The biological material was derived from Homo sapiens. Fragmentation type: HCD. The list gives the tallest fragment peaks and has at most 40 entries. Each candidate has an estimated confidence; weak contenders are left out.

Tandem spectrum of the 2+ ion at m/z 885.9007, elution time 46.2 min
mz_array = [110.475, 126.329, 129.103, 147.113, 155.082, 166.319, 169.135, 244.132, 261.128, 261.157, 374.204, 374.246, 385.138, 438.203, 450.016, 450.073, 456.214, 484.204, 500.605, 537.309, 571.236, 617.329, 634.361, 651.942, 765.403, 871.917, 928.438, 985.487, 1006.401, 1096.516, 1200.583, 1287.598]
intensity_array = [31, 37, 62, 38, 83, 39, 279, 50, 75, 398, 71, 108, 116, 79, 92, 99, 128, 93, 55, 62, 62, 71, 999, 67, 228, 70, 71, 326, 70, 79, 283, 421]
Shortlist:
* DDGPVSSQGYMPYLNK: 99%
PTMs: none
Error: -3.5 ppm
Explained intensity: 78%
Backbone bonds with an ion: 10 of 15
From protein: Differentially expressed in FDCP 6 homolog (DEF6, Q9H4E7)
Residues: 59-74
Organism: Homo sapiens
Neutral mass: 1769.787 Da
Residues whose order the peaks leave open: D1-P4, S7-Q8, G9-Y10
Assignments:
ion	m/z
y1	147.113
y2	261.157
y3	374.246
y4	537.309
y5	634.361
y6	765.403
y8	985.487
y10	1200.583
y11	1287.598
b4	385.138
b5	484.204
b6	571.236
b10	1006.401
y1-H2O	129.103
y2-NH3	244.132
y5-NH3	617.329
y9-NH3	1096.516
a5	456.214
int GP	155.082